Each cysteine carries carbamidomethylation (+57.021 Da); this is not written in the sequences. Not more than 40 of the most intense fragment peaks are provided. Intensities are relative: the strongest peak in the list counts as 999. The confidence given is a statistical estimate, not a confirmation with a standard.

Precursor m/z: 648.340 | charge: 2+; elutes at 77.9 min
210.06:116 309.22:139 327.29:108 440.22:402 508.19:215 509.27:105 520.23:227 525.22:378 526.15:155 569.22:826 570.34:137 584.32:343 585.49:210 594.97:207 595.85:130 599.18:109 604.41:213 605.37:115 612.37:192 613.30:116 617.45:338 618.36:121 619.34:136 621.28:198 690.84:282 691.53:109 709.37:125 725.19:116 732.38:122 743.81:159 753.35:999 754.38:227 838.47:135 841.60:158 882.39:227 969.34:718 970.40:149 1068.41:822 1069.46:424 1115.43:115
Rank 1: QVVSELAECVR(+6.02), firm, 99%
PTMs: a heavy SILAC label on R11 | Calculated monoisotopic mass: 1294.6647 Da | Share of listed intensity explained: 63% | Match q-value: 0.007 | Protein: Gem-associated protein 4 (GEMIN4, P57678) | Protein's organism: Homo sapiens | Order not shown by the fragments: L6-A7, C9-V10
Peaks accounted for: y6 753.35, y4 569.22, y9 1068.41, y8 969.34, y9+i 1069.46, y3 440.22, b5-18 525.22, y10(2+) 584.32, y6+i 754.38, y7 882.39, y8+i 970.40, b3-18 309.22, y4+i 570.34, b8-18 838.47, b7-18 709.37, b2-18 210.06, b10 1115.43, b3 327.29

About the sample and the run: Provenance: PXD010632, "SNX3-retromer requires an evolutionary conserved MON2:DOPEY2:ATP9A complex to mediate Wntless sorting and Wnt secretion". The sample analysed here came from Homo sapiens. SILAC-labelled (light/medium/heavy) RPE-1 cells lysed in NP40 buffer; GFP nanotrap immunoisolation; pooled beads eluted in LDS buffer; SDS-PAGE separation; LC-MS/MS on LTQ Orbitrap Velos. Conditions of this sample: strain: RPE-1; material: cell lysate; extract: GFP nanotrap immunoprecipitation; silac channels: GFP (light), GFP-SNX3 (medium), GFP-SNX12 (heavy). Digestion protease: trypsin. Peptides were fragmented with CID and the spectra were recorded on LTQ Orbitrap Velos. Fragment m/z values are accurate only to about 0.5.